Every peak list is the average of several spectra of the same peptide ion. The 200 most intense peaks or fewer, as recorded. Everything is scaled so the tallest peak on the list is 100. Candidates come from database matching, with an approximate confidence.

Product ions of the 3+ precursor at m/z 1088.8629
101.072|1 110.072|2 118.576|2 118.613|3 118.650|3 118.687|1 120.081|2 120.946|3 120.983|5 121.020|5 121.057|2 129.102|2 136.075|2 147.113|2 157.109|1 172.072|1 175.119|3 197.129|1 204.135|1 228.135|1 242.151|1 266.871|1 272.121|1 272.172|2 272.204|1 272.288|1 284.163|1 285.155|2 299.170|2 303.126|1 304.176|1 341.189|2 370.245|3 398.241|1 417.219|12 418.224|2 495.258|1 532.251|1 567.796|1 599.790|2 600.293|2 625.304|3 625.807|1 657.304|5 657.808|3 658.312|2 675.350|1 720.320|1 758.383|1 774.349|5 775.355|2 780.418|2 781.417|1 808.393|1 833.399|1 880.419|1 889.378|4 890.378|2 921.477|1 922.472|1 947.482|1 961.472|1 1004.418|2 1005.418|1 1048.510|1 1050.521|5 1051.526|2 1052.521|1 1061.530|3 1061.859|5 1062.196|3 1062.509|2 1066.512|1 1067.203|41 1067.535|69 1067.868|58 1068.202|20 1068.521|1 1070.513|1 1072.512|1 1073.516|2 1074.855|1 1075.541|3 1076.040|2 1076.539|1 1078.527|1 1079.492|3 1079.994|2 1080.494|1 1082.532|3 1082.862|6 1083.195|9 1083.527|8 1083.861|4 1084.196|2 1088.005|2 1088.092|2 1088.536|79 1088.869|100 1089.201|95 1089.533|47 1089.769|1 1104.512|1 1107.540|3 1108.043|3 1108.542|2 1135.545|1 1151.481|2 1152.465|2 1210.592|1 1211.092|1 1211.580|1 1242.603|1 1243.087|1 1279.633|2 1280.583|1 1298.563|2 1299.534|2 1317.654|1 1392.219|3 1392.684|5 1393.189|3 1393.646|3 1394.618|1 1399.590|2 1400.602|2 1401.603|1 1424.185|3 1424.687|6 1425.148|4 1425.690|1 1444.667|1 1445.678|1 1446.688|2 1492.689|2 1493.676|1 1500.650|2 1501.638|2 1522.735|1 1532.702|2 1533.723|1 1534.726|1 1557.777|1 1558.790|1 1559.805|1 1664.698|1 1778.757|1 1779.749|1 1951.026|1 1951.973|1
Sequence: RFPLHEM(ox)RDDVAFQIIN(deam)DELYLDGNAR, probability 90%
Molecular formula: C143H218N40O46S
Theoretical neutral mass: 3263.5670 Da
Share of listed intensity explained: 57%
Cleavages seen: 12 of 26
Order taken from the database: R1-F2, P3-E6, M7-D9, V11-I15, N17-D18, Y21-L22, G24-A26
Labelled peaks: 101.072 (imm(Q)); 110.072 (imm(H)); 120.081 (imm(F)); 136.075 (imm(Y)); 157.109 (y(1)-H2O); 175.119 (y(1)); 304.176 (b(2)); 417.219 (y(4)); 418.224 (y(4) isotope); 532.251 (y(5)); 599.790 (b(9)++); 600.293 (b(9)++ isotope); 657.304 (b(10)++); 657.808 (b(10)++ isotope); 658.312 (b(10)++ 2nd isotope); 780.418 (b(6)); 781.417 (b(6) isotope); 808.393 (y(7)); 921.477 (y(8)); 922.472 (y(8) isotope); 1050.521 (y(9)); 1051.526 (y(9) isotope); 1052.521 (y(9) 2nd isotope); 1066.512 (b(8)-NH3); 1067.535 (prec-CH4SO+++); 1067.868 (prec-CH4SO+++ isotope); 1068.202 (prec-CH4SO+++ 2nd isotope); 1068.521 (prec-CH4SO+++ 3rd isotope); 1088.869 (prec+++); 1089.201 (prec+++ isotope); 1089.533 (prec+++ 2nd isotope); 1211.092 (y(21)-CH4SO++); 1211.580 (y(21)-CH4SO++ isotope); 1243.087 (y(21)++); 1280.583 (y(11)); 1393.646 (y(12)); 1424.687 (b(23)++); 1444.667 (b(24)-NH3++); 1951.973 (y(17))

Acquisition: The origin of the sample is Escherichia coli. Precursors were fragmented using HCD.